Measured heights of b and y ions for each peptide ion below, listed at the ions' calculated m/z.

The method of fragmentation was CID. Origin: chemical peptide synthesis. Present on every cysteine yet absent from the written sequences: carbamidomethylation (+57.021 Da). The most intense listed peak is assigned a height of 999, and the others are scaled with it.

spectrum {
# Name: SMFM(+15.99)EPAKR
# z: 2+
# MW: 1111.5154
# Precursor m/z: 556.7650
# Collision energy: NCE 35
m/z,RA,ion
175.119,68,y1
219.080,83,b2
303.214,26,y2
366.148,86,b3
374.195,84,y6^2+
374.251,84,y3
447.729,999,y7^2+
471.304,447,y4
513.184,212,b4
513.249,212,y8^2+
600.346,248,y5
642.226,71,b5
739.279,7,b6
747.382,263,y6
810.316,34,b7
894.450,219,y7
938.411,38,b8
1025.491,1,y8
}

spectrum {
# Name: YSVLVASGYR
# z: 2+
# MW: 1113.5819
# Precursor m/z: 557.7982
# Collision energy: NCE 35
m/z,RA,ion
175.119,69,y1
251.103,118,b2
277.140,2,y5^2+
326.674,5,y6^2+
338.182,126,y2
350.171,214,b3
383.216,9,y7^2+
395.204,469,y3
432.751,91,y8^2+
463.255,451,b4
476.267,16,y9^2+
482.236,615,y4
553.273,999,y5
562.324,5,b5
633.361,280,b6
652.341,960,y6
720.393,188,b7
765.425,631,y7
777.414,43,b8
864.494,338,y8
940.477,97,b9
951.526,46,y9
}

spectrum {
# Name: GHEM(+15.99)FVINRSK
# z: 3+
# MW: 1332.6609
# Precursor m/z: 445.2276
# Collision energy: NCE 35
m/z,RA,ion
147.113,15,y1
195.088,307,b2
234.145,26,y2
236.086,9,b4^2+
252.648,35,y4^2+
309.190,292,y5^2+
309.621,292,b5^2+
324.130,70,b3
359.155,226,b6^2+
390.246,38,y3
432.259,62,y7^2+
471.166,147,b4
504.289,633,y4
505.776,230,y8^2+
550.769,45,b9^2+
570.298,980,y9^2+
594.285,95,b10^2+
617.373,999,y5
618.234,902,b5
638.827,10,y10^2+
716.441,56,y6
717.302,263,b6
830.387,18,b7
863.510,18,y7
944.429,2,b8
1010.545,1,y8
}

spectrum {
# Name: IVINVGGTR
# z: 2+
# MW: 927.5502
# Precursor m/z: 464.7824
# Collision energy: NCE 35
m/z,RA,ion
175.119,7,y1
213.160,307,b2
245.143,1,y5^2+
276.167,7,y2
326.244,63,b3
333.188,49,y3
358.706,134,y7^2+
390.210,362,y4
408.240,11,y8^2+
440.287,46,b4
489.278,94,y5
539.355,164,b5
596.377,28,b6
603.321,258,y6
653.398,4,b7
716.405,999,y7
754.446,7,b8
815.473,30,y8
}

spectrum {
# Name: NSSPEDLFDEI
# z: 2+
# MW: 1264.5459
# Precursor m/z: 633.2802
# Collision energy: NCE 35
m/z,RA,ion
202.082,31,b2
261.145,47,y2
289.114,33,b3
376.171,399,y3
386.167,3,b4
515.210,137,b5
523.240,753,y4
636.324,1,y5
743.321,751,b7
751.351,181,y6
880.393,6,y7
890.389,999,b8
977.446,135,y8
1005.416,113,b9
1064.478,8,y9
1134.459,307,b10
1151.510,11,y10
}

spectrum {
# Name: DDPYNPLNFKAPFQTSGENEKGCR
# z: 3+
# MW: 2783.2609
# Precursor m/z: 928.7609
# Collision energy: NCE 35
m/z,RA,ion
325.158,7,y5^2+
328.114,10,b3
335.150,3,y2
382.179,9,y6^2+
392.171,18,y3
475.211,6,y8^2+
491.177,18,b4
518.727,12,y9^2+
520.266,35,y4
569.251,17,y10^2+
605.220,60,b5
633.281,10,y11^2+
638.304,3,b11^2+
649.309,11,y5
702.273,11,b6
706.815,6,y12^2+
755.341,173,y13^2+
760.364,37,b13^2+
763.352,32,y6
790.860,149,y14^2+
815.357,23,b7
824.394,5,b14^2+
854.907,108,y15^2+
874.918,14,b15^2+
892.394,22,y7
918.434,9,b16^2+
929.400,1,b8
949.416,49,y8
985.463,97,y17^2+
1011.466,7,b18^2+
1036.448,52,y9
1042.005,52,y18^2+
1068.487,4,b19^2+
1076.468,20,b9
1090.531,999,y19^2+
1137.495,61,y10
1147.553,198,y20^2+
1197.056,9,b21^2+
1204.563,8,b10
1225.567,4,b22^2+
1229.084,61,y21^2+
1265.554,12,y11
1275.600,33,b11
1277.611,42,y22^2+
1305.582,21,b23^2+
1372.653,2,b12
1412.622,3,y12
1509.675,44,y13
1519.722,5,b13
1580.712,15,y14
1647.780,1,b14
1708.807,1,y15
1748.828,1,b15
1835.860,1,b16
1855.876,1,y16
1892.881,1,b17
1969.918,1,y17
}

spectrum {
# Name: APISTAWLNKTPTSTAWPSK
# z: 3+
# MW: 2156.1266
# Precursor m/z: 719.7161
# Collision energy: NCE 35
m/z,RA,ion
234.145,11,y2
259.142,2,y4^2+
282.181,63,b3
331.198,172,y3
345.184,5,y6^2+
369.213,43,b4
439.224,11,y8^2+
470.261,70,b5
487.751,520,y9^2+
517.277,103,y4
538.275,154,y10^2+
541.298,137,b6
541.803,137,b10^2+
588.314,80,y5
592.327,568,b11^2+
602.322,47,y11^2+
640.854,29,b12^2+
659.344,92,y12^2+
689.362,73,y6
691.377,100,b13^2+
727.377,58,b7
776.394,162,y7
808.925,145,y14^2+
820.936,24,b16^2+
840.461,112,b8
844.444,243,y15^2+
877.441,93,y8
894.968,245,y16^2+
913.975,133,b17^2+
938.484,686,y17^2+
954.504,67,b9
974.494,999,y9
995.026,544,y18^2+
1043.552,43,y19^2+
1075.542,90,y10
1082.599,157,b10
1183.647,236,b11
1203.637,7,y11
1280.700,1,b12
1317.680,8,y12
1381.747,3,b13
1430.764,1,y13
1640.864,2,b16
}

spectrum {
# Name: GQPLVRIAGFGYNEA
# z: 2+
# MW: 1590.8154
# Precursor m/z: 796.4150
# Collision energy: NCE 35
m/z,RA,ion
283.140,2,b3
333.140,36,y3
396.224,10,b4
418.261,2,b8^2+
495.293,37,b5
496.204,24,y4
520.306,2,b10^2+
549.272,2,y10^2+
553.225,98,y5
630.348,23,b12^2+
651.394,119,b6
655.349,6,y12^2+
687.370,74,b13^2+
700.294,97,y6
703.875,999,y13^2+
751.891,245,b14^2+
757.315,356,y7
764.478,181,b7
767.904,7,y14^2+
828.352,92,y8
835.515,499,b8
892.536,135,b9
941.436,58,y9
1039.605,420,b10
1096.626,48,b11
1097.537,164,y10
1196.606,56,y11
1259.690,98,b12
1309.690,10,y12
1373.732,18,b13
1406.743,130,y13
}

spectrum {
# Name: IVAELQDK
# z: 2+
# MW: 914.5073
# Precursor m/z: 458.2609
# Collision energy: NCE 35
m/z,RA,ion
147.113,4,y1
213.160,303,b2
252.145,1,y4^2+
262.140,17,y2
284.197,31,b3
316.666,1,y5^2+
352.185,11,y6^2+
390.198,27,y3
401.719,12,y7^2+
413.239,30,b4
503.282,55,y4
526.324,17,b5
632.325,72,y5
654.382,13,b6
703.362,999,y6
769.409,14,b7
802.430,54,y7
}

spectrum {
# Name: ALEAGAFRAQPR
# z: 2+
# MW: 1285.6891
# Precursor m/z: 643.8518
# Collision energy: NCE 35
m/z,RA,ion
185.128,22,b2
272.172,132,y2
314.171,78,b3
385.208,16,b4
400.230,68,y3
408.722,3,b8^2+
423.241,15,y7^2+
442.230,17,b5
444.240,6,b9^2+
451.751,36,y8^2+
471.267,224,y4
487.270,999,y9^2+
513.267,32,b6
551.791,102,y10^2+
608.333,44,y11^2+
627.369,28,y5
660.335,13,b7
774.437,26,y6
816.436,104,b8
845.474,11,y7
887.473,62,b9
902.495,24,y8
973.533,21,y9
1015.532,292,b10
1102.575,11,y10
1112.585,50,b11
}

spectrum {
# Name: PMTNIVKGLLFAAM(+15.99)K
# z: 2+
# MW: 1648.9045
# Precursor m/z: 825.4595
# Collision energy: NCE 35
m/z,RA,ion
294.148,81,y2
330.148,96,b3
365.185,110,y3
392.723,7,b7^2+
405.233,25,y7^2+
421.234,10,b8^2+
433.744,24,y8^2+
436.222,189,y4
444.191,212,b4
497.791,29,y9^2+
534.318,38,b10^2+
547.326,47,y10^2+
557.275,455,b5
583.291,278,y5
607.852,52,b11^2+
643.370,42,b12^2+
656.344,504,b6
660.889,93,y12^2+
678.889,83,b13^2+
696.375,274,y6
711.413,586,y13^2+
752.407,210,b14^2+
776.933,176,y14^2+
784.439,939,b7
809.459,232,y7
841.460,77,b8
866.480,999,y8
954.544,220,b9
994.575,624,y9
1067.628,311,b10
1093.644,731,y10
1206.728,127,y11
1214.697,291,b11
1285.734,206,b12
1320.771,35,y12
1356.771,227,b13
1421.818,66,y13
1503.806,86,b14
}

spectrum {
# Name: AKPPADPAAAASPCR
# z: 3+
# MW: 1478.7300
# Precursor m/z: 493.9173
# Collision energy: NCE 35
m/z,RA,ion
149.100,2,b3^2+
168.078,1,y2^2+
175.119,25,y1
200.139,257,b2
216.605,97,y3^2+
233.145,10,b5^2+
260.121,90,y4^2+
290.658,4,b6^2+
295.639,80,y5^2+
297.192,13,b3
331.158,83,y6^2+
335.150,28,y2
339.184,25,b7^2+
366.677,184,y7^2+
374.703,75,b8^2+
394.245,48,b4
402.195,32,y8^2+
410.222,326,b9^2+
432.202,728,y3
445.740,667,b10^2+
450.721,162,y9^2+
465.282,85,b5
481.259,999,b11^2+
508.235,4,y10^2+
519.234,866,y4
524.775,376,b12^2+
573.301,44,b13^2+
580.309,68,b6
590.271,563,y5
592.280,36,y12^2+
640.806,884,y13^2+
653.316,81,b14^2+
661.309,236,y6
677.362,50,b7
704.854,55,y14^2+
732.346,83,y7
748.399,139,b8
803.383,10,y8
819.436,214,b9
890.473,103,b10
900.436,7,y9
961.510,32,b11
1048.542,8,b12
}